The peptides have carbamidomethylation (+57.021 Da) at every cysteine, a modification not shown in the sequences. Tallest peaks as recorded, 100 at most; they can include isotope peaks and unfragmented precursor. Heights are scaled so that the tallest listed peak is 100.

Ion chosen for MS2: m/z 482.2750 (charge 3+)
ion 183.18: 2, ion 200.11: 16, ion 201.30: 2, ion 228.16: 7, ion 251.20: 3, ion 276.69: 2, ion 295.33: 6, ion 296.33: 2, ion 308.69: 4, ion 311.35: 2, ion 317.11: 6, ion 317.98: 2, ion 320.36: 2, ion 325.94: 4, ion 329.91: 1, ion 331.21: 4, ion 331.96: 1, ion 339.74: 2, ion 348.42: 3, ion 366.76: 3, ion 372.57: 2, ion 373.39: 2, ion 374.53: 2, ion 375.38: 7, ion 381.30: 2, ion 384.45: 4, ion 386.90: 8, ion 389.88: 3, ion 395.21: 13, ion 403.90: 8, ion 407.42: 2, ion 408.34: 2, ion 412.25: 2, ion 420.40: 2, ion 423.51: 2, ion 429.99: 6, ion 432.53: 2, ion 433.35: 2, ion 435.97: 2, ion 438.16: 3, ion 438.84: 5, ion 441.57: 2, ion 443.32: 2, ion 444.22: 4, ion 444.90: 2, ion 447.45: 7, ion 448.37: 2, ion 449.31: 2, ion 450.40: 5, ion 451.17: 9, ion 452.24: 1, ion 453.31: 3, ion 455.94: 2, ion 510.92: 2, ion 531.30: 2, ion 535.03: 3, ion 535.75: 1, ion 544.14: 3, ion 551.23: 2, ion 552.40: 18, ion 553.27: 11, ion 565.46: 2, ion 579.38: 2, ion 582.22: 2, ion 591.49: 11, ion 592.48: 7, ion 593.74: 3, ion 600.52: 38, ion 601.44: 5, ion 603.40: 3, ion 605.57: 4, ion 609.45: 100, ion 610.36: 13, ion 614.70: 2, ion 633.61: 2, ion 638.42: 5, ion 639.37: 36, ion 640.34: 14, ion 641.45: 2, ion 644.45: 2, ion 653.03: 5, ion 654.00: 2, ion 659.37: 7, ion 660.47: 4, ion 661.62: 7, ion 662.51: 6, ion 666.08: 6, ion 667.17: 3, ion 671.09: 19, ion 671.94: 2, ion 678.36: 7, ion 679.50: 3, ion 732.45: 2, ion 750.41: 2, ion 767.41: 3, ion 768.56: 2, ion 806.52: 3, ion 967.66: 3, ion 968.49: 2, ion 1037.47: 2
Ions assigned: a2+ at 200.11, b2+ at 228.16, y3+ at 295.33, b7-NH3++ or b7-H2O++ at 395.21, y4+ at 408.34, y6+ at 552.40, y12-H2O++ at 600.52, y12++ at 609.45, y7+ at 639.37, y7+ 13C at 640.34, y13++ at 666.08, b6+ at 678.36, b6+ 13C at 679.50, y8+ at 767.41, y8+ 13C at 768.56, b7+ at 806.52, y10+ at 967.66, y10+ 13C at 968.49
Candidate sequences: {"NLLHSLQSSGIGSK[Label:2H(4)]": "99%"}
PTMs: a SILAC label on K14 | Elemental formula: C61H101[2H]4N19O21 | Precursor mass error: +3.3 ppm | Share of listed intensity explained: 48% | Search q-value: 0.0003 | From protein: Stalled ribosome sensor GCN1 (GCN1, Q92616) | Location: 88-101 | Taxon: Homo sapiens | Precursor neutral mass: 1443.803 Da | Residues the ladder does not order: L3-H4, S5-L6, S9-G10, G12-K14

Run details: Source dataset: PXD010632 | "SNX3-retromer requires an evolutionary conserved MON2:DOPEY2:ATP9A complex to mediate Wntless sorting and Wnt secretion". In terms of species, the sample is from Homo sapiens. Recorded for this sample: strain: RPE-1; material: cell lysate; extract: GFP nanotrap immunoprecipitation; silac channels: GFP (light), GFP-SNX3 (medium), GFP-SNX12 (heavy). Digestion: trypsin. Fragmentation by CID; spectra measured on LTQ Orbitrap Velos. Fragment masses are of low resolution, good to about 0.5 m/z.